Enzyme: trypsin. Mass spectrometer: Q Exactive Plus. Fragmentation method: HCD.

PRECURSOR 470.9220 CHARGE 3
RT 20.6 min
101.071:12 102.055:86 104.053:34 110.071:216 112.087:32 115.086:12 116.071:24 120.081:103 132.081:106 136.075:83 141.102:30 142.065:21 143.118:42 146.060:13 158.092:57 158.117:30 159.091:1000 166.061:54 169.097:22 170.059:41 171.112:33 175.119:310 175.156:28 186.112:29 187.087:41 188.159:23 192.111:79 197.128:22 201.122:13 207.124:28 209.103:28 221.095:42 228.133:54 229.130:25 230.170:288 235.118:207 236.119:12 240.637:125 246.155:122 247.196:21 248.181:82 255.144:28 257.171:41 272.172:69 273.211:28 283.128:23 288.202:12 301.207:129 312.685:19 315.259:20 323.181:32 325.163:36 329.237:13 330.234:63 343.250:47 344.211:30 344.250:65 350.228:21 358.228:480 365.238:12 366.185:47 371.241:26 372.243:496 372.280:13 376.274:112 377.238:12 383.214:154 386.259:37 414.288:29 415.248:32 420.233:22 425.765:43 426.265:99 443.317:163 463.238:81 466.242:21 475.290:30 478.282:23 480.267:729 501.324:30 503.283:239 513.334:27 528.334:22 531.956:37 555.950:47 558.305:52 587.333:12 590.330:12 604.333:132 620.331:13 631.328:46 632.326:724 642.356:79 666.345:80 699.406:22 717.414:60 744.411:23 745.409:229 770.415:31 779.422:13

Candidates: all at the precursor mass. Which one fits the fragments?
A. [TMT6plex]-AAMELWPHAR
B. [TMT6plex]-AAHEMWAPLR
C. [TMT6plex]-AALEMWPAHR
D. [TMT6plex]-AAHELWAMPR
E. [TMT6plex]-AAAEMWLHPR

Best fit: A
Counting the matched b and y ions gives 13 for A, 4 for B, 9 for C, 4 for D and 4 for E.

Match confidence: 99%
Identified fragments: immonium E (102.055) | immonium M (104.053) | immonium H (110.071) | immonium R-NH3 (112.087) | y_1-NH3 (158.092) | immonium W (159.091) | y_1 (175.119) | y_3 2+ (192.111) | internal PH-CO (207.124) | internal HA (209.103) | y_2-NH3 (229.130) | intact tag (230.170) | internal PH (235.118) | y_4 2+ (240.637) | y_2 (246.155) | a_1 (273.211) | b_1 (301.207) | y_5-NH3 2+ (325.163) | a_2 (344.250) | y_3-NH3 (366.185) | b_2 (372.243) | y_3 (383.214) | y_4-NH3 (463.238) | a_3 (475.290) | y_4 (480.267) | b_3 (503.283) | a_4 (604.333) | b_4 (632.326) | y_5 (666.345) | a_5 (717.414) | b_5 (745.409) | y_6 (779.422)